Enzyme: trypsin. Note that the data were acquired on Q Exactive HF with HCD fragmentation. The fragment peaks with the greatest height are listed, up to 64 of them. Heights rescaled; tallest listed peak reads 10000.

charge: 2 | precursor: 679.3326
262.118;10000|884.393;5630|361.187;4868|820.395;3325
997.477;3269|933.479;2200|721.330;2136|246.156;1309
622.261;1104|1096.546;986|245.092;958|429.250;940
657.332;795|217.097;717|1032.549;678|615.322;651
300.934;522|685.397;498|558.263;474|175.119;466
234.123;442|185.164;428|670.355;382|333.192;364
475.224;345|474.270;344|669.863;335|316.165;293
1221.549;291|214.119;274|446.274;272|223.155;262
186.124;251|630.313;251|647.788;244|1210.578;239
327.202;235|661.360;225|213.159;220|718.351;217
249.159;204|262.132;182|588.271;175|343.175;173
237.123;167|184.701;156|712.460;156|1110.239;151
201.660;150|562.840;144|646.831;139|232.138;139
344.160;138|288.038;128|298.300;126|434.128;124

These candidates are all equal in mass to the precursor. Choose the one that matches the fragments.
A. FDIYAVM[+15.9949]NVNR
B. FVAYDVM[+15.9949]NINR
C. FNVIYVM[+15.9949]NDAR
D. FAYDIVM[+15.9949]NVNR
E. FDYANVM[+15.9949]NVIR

Answer: C (FNVIYVM[+15.9949]NDAR). Counting the matched b and y ions gives 2 for A, 2 for B, 12 for C, 2 for D and 2 for E.

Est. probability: 0.99
Fragment annotation: y1+ = 175.119 | VI-CO internal = 185.164 | NV-CO internal = 186.124 | VI internal = 213.159 | NV internal = 214.119 | a2+ = 234.123 | b2-NH3+ = 245.092 | y2+ = 246.156 | b2+ = 262.118 | NVI internal = 327.202 | a3+ = 333.192 | b3-H2O+ = 343.175 | b3-NH3+ = 344.160 | b3+ = 361.187 | a4+ = 446.274 | b4+ = 474.270 | y4+ = 475.224 | y5-CH4SO+ = 558.263 | y5+ = 622.261 | y6-CH4SO+ = 657.332 | y6+ = 721.330 | y7-CH4SO+ = 820.395 | y7+ = 884.393 | y8-CH4SO+ = 933.479 | b8+ = 997.477 | y9-CH4SO+ = 1032.549 | y9+ = 1096.546 | y10+ = 1210.578